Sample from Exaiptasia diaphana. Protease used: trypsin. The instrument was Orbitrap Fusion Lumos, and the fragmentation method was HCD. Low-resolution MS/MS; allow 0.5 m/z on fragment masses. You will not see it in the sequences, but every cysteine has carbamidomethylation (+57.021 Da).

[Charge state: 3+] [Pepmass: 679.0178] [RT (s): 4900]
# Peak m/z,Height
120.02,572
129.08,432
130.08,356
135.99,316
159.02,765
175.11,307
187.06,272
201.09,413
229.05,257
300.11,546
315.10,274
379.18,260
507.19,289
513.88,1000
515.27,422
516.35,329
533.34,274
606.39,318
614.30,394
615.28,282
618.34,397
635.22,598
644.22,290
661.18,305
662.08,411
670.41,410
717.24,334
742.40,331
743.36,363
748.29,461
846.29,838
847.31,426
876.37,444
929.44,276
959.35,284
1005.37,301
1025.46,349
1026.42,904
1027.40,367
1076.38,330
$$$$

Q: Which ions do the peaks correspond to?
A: 175.11 y(1) +R, 379.18 y(3) +GF, 507.19 y(4) +Q, 635.22 y(5) +Q, 748.29 y(6) +I, 876.37 y(7) +Q, 1005.37 y(8) +E, 1076.38 y(9) +A, 135.99 b(2)²⁺ +IR, 229.05 b(4)²⁺ +AD, 717.24 b(6) +FN, 846.29 b(7) +E, 959.35 b(8) +L, 644.22 b(11)²⁺ +AEQ, 120.02 imm(F), 847.31 b(7) iso1

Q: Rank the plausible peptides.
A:
* IRADFNELAEQIQQGFR: 0.99

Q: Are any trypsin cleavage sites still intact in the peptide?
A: 1, C-terminal to R2.